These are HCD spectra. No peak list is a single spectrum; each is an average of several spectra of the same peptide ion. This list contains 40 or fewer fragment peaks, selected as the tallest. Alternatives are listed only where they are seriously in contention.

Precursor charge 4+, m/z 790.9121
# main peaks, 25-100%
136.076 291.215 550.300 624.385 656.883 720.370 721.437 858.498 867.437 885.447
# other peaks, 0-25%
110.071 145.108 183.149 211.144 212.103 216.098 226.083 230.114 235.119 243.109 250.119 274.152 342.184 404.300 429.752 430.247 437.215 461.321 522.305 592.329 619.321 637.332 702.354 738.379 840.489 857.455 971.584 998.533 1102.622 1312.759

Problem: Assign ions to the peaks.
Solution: 291.215 = y1, 404.300 = y2, 461.321 = y3, 624.385 = y4, 721.437 = y5, 858.498 = y6, 429.752 = y6++, 971.584 = y7, 1102.622 = y8, 1312.759 = y10, 656.883 = y10++, 274.152 = b1, 437.215 = b2, 550.300 = b3, 637.332 = b4, 738.379 = b5, 885.447 = b6, 998.533 = b7, 619.321 = b4-H2O, 720.370 = b5-H2O, 867.437 = b6-H2O, 522.305 = a3, 857.455 = a6, 183.149 = internal PL-CO, 211.144 = internal PL, 212.103 = internal NP, 216.098 = internal TN, 230.114 = internal TQ, 235.119 = internal HP, 243.109 = internal QN, 342.184 = internal PLM, 592.329 = internal PLMIH, 110.071 = imm. H, 136.076 = imm. Y, 145.108 = intact tag, 430.247 = y6++ isotope

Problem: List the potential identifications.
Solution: [iTRAQ4plex]-EYLSTFITQNYETNPLMIHPYGIK[iTRAQ4plex]
How sure: 99%